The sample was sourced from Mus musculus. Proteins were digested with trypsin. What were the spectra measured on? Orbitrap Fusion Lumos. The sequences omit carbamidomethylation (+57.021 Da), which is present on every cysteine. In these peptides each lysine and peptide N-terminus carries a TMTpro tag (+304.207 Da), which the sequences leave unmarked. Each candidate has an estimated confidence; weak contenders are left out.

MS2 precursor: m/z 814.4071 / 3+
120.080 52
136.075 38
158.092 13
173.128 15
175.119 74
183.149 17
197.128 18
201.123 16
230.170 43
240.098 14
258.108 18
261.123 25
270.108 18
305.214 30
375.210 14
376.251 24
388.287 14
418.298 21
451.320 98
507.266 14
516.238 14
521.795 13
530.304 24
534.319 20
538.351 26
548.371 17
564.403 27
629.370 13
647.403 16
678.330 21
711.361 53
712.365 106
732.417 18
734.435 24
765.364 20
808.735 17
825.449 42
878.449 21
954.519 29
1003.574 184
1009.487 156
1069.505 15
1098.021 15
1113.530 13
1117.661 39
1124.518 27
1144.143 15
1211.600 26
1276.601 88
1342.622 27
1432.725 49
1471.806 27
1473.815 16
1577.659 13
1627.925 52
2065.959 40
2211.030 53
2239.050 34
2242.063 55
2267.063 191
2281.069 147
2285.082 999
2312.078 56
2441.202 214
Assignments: {"y1": 175.119, "y5": 507.266, "y7": 678.330, "y8": 765.364, "y9": 878.449, "y10": 1009.487, "y11": 1124.518, "y13": 1342.622, "y20": 2065.959, "b1": 376.251, "b3": 534.319, "b4": 647.403, "b5": 734.435, "b11": 1432.725, "y1-NH3": 158.092, "y15-NH3": 1577.659, "prec-NH3³⁺": 808.735, "prec": 2441.202, "imm(F)": 120.080, "tag ion": 305.214}
Best match: AGTLSITEFADMLSGNAGGFR and a sodium ion in place of a proton (+21.982 Da), position not fixed by the fragments
Confidence: 90%
Other possibilities: none in contention